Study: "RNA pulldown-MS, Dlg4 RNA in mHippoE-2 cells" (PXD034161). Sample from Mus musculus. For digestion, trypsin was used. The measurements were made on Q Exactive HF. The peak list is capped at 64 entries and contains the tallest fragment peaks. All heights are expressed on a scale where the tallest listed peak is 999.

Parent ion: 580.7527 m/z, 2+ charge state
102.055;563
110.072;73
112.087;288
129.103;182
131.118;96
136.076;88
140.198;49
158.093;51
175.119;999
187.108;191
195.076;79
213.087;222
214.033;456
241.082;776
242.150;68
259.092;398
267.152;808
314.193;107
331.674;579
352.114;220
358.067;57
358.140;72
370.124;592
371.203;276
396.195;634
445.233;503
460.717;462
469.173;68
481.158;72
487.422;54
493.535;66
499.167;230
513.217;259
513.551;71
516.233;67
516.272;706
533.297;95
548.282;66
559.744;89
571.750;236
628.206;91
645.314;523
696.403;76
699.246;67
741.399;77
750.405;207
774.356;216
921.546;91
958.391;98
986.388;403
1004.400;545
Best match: [Gln->pyro-Glu]-QEEEEAMRR
Reliability: firm
Mods: cyclisation to pyroglutamate on the N-terminus; Intensity explained: 75%; Backbone bonds with an ion: 6 of 8; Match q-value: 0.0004; Protein's organism: Mus musculus; Residues the ladder does not order: Q1-E2, M7-R8
Peak annotations: y1 +R 175.12; y4 +AMR 533.30; y4^2 267.15; y5^2 +E 331.67; y6^2 +E 396.20; y7^2 +E 460.72; b2 +[Gln->pyro-Glu]-QE 241.08; b3 +E 370.12; b4 +E 499.17; b5 +E 628.21; b6 +A 699.25; b8 +MR 986.39; y1-NH3 158.09; y2-NH3 314.19; y3-NH3 445.23; y4-NH3 516.27; y5-NH3 645.31; y6-NH3 774.36; y8-H2O^2 516.23; b3-H2O 352.11; b4-H2O 481.16; a2 213.09; a8 958.39; precursor-H2O^2 571.75; internal-EE 259.09; Imm-E 102.06; Imm-R-NH3 112.09